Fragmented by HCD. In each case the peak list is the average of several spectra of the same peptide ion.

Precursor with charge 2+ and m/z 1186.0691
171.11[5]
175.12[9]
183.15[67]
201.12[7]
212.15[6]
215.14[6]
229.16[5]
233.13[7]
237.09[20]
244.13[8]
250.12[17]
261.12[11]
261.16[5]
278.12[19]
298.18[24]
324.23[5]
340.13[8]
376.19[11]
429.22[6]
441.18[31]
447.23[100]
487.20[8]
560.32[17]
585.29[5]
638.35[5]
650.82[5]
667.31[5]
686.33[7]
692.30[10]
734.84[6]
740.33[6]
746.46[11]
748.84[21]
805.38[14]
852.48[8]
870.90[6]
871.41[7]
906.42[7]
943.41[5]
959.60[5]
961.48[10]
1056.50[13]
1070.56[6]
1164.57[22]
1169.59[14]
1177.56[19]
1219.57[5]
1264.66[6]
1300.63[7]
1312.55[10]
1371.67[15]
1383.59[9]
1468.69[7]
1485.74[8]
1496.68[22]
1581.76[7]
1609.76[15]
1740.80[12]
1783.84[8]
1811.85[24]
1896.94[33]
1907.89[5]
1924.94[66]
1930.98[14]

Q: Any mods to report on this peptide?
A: No.

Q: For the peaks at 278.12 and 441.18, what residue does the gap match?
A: The spacing comes out at 163.06. That corresponds to tyrosine (Y), residue mass 163.06.

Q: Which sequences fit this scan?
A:
  NYYPTTDGREDAIIMALPISM 99%

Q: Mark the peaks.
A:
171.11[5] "unknown"
175.12[9] "unknown"
183.15[67] "unknown"
201.12[7] "int. IS"
212.15[6] "unknown"
215.14[6] "unknown"
229.16[5] "unknown"
233.13[7] "int. YP-CO"
237.09[20] "y2"
244.13[8] "unknown"
250.12[17] "a2"
261.12[11] "int. YP"
261.16[5] "unknown"
278.12[19] "b2"
298.18[24] "int. PIS"
324.23[5] "int. LPI"
340.13[8] "unknown"
376.19[11] "unknown"
429.22[6] "y4-H2O"
441.18[31] "b3"
447.23[100] "y4"
487.20[8] "unknown"
560.32[17] "y5"
585.29[5] "unknown"
638.35[5] "unknown"
650.82[5] "unknown"
667.31[5] "unknown"
686.33[7] "unknown"
692.30[10] "b12++"
734.84[6] "unknown"
740.33[6] "b6"
746.46[11] "unknown"
748.84[21] "b13++"
805.38[14] "b14++"
852.48[8] "unknown"
870.90[6] "b15++"
871.41[7] "b15++ isotope"
906.42[7] "b16++"
943.41[5] "unknown"
959.60[5] "unknown"
961.48[10] "unknown"
1056.50[13] "unknown"
1070.56[6] "unknown"
1164.57[22] "unknown"
1169.59[14] "unknown"
1177.56[19] "precursor-NH3++"
1219.57[5] "unknown"
1264.66[6] "unknown"
1300.63[7] "unknown"
1312.55[10] "b11"
1371.67[15] "unknown"
1383.59[9] "b12"
1468.69[7] "a13"
1485.74[8] "unknown"
1496.68[22] "b13"
1581.76[7] "a14"
1609.76[15] "b14"
1740.80[12] "b15"
1783.84[8] "a16"
1811.85[24] "b16"
1896.94[33] "a17"
1907.89[5] "b17-NH3"
1924.94[66] "b17"
1930.98[14] "y18"